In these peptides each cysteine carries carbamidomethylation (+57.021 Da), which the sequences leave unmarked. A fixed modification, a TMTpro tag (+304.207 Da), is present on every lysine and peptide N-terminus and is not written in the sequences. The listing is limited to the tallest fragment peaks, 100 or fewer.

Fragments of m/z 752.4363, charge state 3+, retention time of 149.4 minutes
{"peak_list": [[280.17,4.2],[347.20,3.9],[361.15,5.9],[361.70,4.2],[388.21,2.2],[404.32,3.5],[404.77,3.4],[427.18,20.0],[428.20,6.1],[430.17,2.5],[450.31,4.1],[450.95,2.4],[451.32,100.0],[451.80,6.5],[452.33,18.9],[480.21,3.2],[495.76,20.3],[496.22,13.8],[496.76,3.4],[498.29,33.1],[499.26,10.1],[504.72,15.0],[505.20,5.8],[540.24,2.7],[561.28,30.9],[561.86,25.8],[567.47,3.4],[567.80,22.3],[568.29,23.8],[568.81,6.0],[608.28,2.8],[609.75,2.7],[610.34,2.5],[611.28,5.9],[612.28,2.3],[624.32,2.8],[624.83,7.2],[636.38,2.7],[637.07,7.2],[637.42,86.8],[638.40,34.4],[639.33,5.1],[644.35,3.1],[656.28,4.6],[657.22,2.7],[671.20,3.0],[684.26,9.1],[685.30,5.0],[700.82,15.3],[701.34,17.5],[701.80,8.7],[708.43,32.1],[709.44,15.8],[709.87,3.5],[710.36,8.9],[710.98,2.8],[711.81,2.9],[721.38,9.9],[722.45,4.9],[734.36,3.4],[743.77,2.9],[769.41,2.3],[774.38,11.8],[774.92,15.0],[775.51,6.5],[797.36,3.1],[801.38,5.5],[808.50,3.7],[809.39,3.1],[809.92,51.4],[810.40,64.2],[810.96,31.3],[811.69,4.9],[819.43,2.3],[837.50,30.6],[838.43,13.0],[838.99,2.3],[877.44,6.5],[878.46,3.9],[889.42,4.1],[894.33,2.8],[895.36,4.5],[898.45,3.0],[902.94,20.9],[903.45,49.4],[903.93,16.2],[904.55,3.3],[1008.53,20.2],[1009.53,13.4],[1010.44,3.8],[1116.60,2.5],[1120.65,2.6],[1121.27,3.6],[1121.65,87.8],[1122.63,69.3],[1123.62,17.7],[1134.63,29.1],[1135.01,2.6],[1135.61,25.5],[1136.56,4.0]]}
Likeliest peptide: VM[Oxidation]GISSLLPSLEAWK
Match probability: 99%
Modifications: oxidation on M2 | Precursor error: -1.0 ppm | Intensity explained: 59% | Backbone bonds with an ion: 10 of 14 | Protein match: D-3-phosphoglycerate dehydrogenase (PHGDH, O43175) | Residues: 508-522 | Cleavage: one end was not made by the enzyme
Explained peaks: 404.32 = b1; 451.32 = y1; 495.76 = b7-18^2+; 504.72 = b7^2+; 561.28 = b8^2+; 568.29 = y7^2+; 608.28 = b3; 624.32 = y8^2+; 637.42 = y2; 638.40 = y2 iso1; 700.82 = b11-18^2+; 708.43 = y3; 709.44 = y3 iso1; 721.38 = b4; 722.45 = b4 iso1; 774.92 = b12^2+; 808.50 = b5; 810.40 = b13^2+; 819.43 = y4-18; 837.50 = y4; 838.43 = y4 iso1; 877.44 = b6-18; 878.46 = b6-18 iso1; 903.45 = b14^2+; 1008.53 = b7; 1009.53 = b7 iso1; 1121.65 = b8; 1122.63 = b8 iso1; 1134.63 = y7

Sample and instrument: The specimen is from Homo sapiens. The sample: strain: Ramos; material: cells; extract: streptavidin enrichment of probe-labelled proteins (protein-directed ABPP); method: TMT multiplex, MS3, Orbitrap; multiplexed conditions: DMSO or competitors FWG-1A, FWG-1B, FWG-2A, FWG-2B (50 µM, 3 h) followed by alkyne probes FWG-3A, FWG-3B, FWG-4A, FWG-4B (10 µM, 1 h); fraction: 10. The proteins underwent trypsin digestion. Peptide fragmentation: CID. Fragment masses are of low resolution, good to about 0.5 m/z.